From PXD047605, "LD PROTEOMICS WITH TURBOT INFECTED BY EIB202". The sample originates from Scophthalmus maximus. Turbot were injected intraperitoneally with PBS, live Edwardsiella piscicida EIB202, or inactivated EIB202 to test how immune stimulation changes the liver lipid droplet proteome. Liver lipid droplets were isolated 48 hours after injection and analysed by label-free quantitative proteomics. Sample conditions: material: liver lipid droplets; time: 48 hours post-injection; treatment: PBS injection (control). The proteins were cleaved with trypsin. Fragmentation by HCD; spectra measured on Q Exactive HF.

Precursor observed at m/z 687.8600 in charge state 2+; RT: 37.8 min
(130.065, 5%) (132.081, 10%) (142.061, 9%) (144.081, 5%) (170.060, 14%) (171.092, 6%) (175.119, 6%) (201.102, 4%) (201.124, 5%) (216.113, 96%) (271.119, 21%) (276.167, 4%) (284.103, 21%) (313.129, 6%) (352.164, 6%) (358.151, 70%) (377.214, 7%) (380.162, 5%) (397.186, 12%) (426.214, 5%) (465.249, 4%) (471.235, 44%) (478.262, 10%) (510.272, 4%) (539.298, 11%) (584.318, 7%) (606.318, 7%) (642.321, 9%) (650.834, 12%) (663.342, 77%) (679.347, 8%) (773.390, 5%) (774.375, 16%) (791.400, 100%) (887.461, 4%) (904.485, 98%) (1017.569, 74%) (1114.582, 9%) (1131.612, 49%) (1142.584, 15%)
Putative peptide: (cam)-WNLLQGQTTTR (90%)
Theoretical neutral mass: 1373.7052 Da
Precursor error: +0.2 ppm
Share of listed intensity explained: 78%
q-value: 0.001
Ions assigned:
(130.065, 5%)[n/a] (132.081, 10%)[n/a] (142.061, 9%)[n/a] (144.081, 5%)[n/a] (170.060, 14%)[n/a] (171.092, 6%)[n/a] (175.119, 6%)[y1] (201.102, 4%)[n/a] (201.124, 5%)[n/a] (216.113, 96%)[a1] (271.119, 21%)[n/a] (276.167, 4%)[y2] (284.103, 21%)[n/a] (313.129, 6%)[n/a] (352.164, 6%)[n/a] (358.151, 70%)[b2] (377.214, 7%)[y3] (380.162, 5%)[n/a] (397.186, 12%)[n/a] (426.214, 5%)[n/a] (465.249, 4%)[n/a] (471.235, 44%)[b3] (478.262, 10%)[y4] (510.272, 4%)[n/a] (539.298, 11%)[n/a] (584.318, 7%)[b4] (606.318, 7%)[y5] (642.321, 9%)[n/a] (650.834, 12%)[n/a] (663.342, 77%)[y6] (679.347, 8%)[prec-NH3++] (773.390, 5%)[y7-H2O] (774.375, 16%)[y7-NH3] (791.400, 100%)[y7] (887.461, 4%)[y8-NH3] (904.485, 98%)[y8] (1017.569, 74%)[y9] (1114.582, 9%)[y10-NH3] (1131.612, 49%)[y10] (1142.584, 15%)[n/a]